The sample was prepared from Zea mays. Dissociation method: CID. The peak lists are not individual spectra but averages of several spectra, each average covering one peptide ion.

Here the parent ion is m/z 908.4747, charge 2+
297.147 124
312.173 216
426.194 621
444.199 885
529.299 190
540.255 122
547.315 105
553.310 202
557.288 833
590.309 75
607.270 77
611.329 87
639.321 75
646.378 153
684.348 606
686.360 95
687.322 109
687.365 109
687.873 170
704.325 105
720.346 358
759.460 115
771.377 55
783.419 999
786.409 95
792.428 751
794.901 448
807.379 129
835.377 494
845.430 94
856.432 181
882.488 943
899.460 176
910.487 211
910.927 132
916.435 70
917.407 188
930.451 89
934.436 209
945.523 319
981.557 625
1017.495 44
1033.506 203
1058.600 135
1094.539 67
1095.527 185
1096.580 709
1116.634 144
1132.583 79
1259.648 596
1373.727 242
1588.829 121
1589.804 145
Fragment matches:
mz,ion
297.147,b3-H2O
312.173,y2
426.194,b4-H2O
444.199,b4
529.299,a5
540.255,b5-NH3
553.310,y4
557.288,b5
684.348,y5
720.346,b6
783.419,y6
794.901,y13 2+
807.379,a7
835.377,b7
882.488,y7
899.460,precursor-H2O 2+
916.435,b8-H2O
917.407,b8-NH3
934.436,b8
981.557,y8
1033.506,b9
1096.580,y9
1132.583,b10
1259.648,y10
1588.829,y13
Sequence: NISEIYDVVVMQLHR, probability 99%
PTMs: none
Chemical formula: C80H130N22O24S
Bonds covered: 10 of 14
Order not fixed by the main ion series: N1-I2, S3-E4, Q12-L13, H14-R15